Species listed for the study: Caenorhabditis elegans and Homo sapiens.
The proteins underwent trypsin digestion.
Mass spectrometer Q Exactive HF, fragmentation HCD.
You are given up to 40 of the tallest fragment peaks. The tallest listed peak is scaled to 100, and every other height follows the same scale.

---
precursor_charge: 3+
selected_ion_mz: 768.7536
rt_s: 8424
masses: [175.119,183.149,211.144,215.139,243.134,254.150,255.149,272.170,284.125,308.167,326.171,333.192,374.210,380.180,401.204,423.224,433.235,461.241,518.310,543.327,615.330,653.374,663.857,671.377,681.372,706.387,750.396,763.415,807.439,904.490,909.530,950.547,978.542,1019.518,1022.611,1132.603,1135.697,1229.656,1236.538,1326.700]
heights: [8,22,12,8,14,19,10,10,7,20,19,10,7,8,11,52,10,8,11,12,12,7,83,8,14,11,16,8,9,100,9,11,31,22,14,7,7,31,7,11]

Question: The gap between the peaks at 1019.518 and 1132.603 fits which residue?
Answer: They sit 113.085 apart, and that matches leucine or isoleucine (L/I) (residue mass 113.084).

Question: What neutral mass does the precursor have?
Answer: Multiplying (m/z − 1.00728) by 3 gives a neutral mass of 2303.239 Da.

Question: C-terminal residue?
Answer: Residue: arginine (R).

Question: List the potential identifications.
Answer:
1. IGHPLYSPLPPIDPTYGTIPR	almost certain

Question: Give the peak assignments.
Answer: 175.119 (y1), 272.170 (y2), 543.327 (y5), 706.387 (y6), 807.439 (y7), 904.490 (y8), 1019.518 (y9), 1132.603 (y10), 1229.656 (y11), 615.330 (y11²⁺), 1326.700 (y12), 663.857 (y12²⁺), 518.310 (b5), 681.372 (b6), 433.235 (b8²⁺), 978.542 (b9), 255.149 (y2-NH3), 750.396 (b7-H2O), 653.374 (a6), 950.547 (a9), 183.149 (int. PL-CO), 211.144 (int. PL), 215.139 (int. TI), 326.171 (int. PID), 374.210 (int. PLY), 423.224 (int. PPID), 461.241 (int. PLYS), 671.377 (int. PLYSPL)

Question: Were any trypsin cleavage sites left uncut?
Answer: No, none.

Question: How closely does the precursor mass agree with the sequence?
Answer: Theoretical m/z = 768.7511, thus error = +3.3 ppm.

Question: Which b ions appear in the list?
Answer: b5, b6, b8 and b9.

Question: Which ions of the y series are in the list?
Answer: y1, y2, y5, y6, y7, y8, y9, y10, y11 and y12.